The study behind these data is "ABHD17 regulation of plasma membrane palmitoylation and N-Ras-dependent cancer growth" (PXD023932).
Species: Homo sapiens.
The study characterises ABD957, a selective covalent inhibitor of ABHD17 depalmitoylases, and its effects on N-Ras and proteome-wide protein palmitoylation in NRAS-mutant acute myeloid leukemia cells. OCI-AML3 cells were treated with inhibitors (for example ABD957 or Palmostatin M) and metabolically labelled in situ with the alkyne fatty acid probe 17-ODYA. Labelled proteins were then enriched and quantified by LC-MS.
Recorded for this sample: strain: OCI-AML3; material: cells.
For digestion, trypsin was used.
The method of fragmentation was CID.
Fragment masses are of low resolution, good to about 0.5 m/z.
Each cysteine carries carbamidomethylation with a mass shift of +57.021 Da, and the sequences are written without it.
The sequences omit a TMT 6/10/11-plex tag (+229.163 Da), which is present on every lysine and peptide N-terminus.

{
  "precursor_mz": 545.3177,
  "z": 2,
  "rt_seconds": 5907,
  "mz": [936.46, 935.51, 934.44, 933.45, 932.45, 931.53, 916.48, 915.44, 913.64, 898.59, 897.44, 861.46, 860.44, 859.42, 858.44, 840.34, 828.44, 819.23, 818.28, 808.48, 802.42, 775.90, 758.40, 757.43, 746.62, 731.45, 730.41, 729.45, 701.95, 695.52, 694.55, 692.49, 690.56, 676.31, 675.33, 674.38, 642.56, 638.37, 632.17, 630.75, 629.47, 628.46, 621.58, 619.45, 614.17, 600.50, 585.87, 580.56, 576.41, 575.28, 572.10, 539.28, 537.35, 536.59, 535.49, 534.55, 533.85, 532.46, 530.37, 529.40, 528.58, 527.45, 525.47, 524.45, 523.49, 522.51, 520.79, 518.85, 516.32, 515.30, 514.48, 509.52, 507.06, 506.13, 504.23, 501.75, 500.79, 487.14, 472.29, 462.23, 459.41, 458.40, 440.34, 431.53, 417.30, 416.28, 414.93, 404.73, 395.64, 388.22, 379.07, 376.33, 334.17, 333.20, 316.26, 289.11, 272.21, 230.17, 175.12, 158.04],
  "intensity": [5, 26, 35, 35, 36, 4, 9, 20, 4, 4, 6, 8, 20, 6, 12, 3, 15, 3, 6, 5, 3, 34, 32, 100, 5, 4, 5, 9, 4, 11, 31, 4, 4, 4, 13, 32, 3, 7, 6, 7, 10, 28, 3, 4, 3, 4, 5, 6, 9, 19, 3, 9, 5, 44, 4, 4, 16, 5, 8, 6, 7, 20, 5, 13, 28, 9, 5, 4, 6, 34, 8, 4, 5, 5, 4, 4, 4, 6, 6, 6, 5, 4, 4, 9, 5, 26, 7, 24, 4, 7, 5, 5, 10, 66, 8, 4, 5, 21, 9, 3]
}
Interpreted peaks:
ion	m/z
y1	175.12
y3	333.20
y4	462.23
y5	575.28
y6	674.38
b1	416.28
b2	515.30
b3	628.46
b4	757.43
b5	858.44
b6	915.44
y1-NH3	158.04
b6-H2O	897.44
a1	388.22
a4	729.45
parent-H2O++	536.59
b1 iso1	417.30
b2 iso1	516.32
y5 iso1	576.41
b3 iso1	629.47
y6 iso1	675.33
b4 iso1	758.40
b5 iso1	859.42
b6-H2O iso1	898.59
b6 iso1	916.48
Candidates:
  WVLETGR 0.99
Chemical formula: C47[13C]4H81N12[15N]O13
Error: +2.5 ppm
Intensity explained: 43%
Bonds covered: 6 of 6
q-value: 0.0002
Protein match: Nuclear pore membrane glycoprotein 210 (NUP210, Q8TEM1)
Location: 358-364
Neutral mass: 1088.621 Da